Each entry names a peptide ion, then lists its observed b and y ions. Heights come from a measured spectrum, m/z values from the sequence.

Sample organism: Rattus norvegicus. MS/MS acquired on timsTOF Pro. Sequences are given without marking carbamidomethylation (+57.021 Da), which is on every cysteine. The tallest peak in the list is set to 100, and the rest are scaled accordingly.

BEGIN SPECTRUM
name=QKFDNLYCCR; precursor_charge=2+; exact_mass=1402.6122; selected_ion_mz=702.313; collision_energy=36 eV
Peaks
[335.15]=90 "y2"
[404.23]=100 "b3"
[495.18]=59 "y3"
[519.26]=26 "b4"
[658.24]=63 "y4"
[746.38]=28 "b6"
[771.33]=26 "y5"
[885.37]=86 "y6"
[909.45]=84 "b7"
[1000.40]=65 "y7"
[1147.47]=21 "y8"
END SPECTRUM

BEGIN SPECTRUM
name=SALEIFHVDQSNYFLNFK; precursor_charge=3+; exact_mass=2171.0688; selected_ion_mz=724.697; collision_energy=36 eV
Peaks
[401.20]=74 "b4"
[408.22]=13 "y3"
[514.29]=82 "b5"
[521.31]=85 "y4"
[668.38]=46 "y5"
[756.37]=76 "y12^2+"
[829.90]=78 "y13^2+"
[831.44]=79 "y6"
[945.48]=40 "y7"
[950.97]=89 "y15^2+"
[1007.51]=100 "y16^2+"
[1032.51]=39 "y8"
[1140.57]=47 "b10"
END SPECTRUM

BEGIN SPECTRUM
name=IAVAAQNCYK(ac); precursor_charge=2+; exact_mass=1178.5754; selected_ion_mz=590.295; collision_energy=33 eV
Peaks
[189.12]=16 "y1"
[284.20]=62 "b3"
[352.19]=100 "y2"
[355.23]=13 "b4"
[426.27]=43 "b5"
[512.22]=68 "y3"
[554.33]=16 "b6"
[626.26]=86 "y4"
[668.37]=22 "b7"
[754.32]=40 "y5"
[825.36]=30 "y6"
[828.40]=41 "b8"
[896.39]=30 "y7"
[991.47]=17 "b9"
[995.46]=9 "y8"
[1066.50]=10 "y9"
END SPECTRUM

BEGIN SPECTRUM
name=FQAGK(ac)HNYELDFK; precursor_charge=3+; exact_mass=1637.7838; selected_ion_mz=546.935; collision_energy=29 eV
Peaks
[276.13]=38 "b2"
[294.18]=43 "y2"
[326.17]=79 "y5^2+"
[409.21]=35 "y3"
[413.20]=57 "b7^2+"
[522.29]=33 "y4"
[533.25]=44 "y8^2+"
[559.26]=35 "b9^2+"
[574.30]=19 "b5"
[618.31]=56 "y9^2+"
[646.82]=36 "y10^2+"
[651.33]=26 "y5"
[682.34]=100 "y11^2+"
[746.36]=43 "y12^2+"
[814.40]=27 "y6"
[928.44]=28 "y7"
[1065.50]=24 "y8"
[1117.51]=20 "b9"
[1230.59]=9 "b10"
END SPECTRUM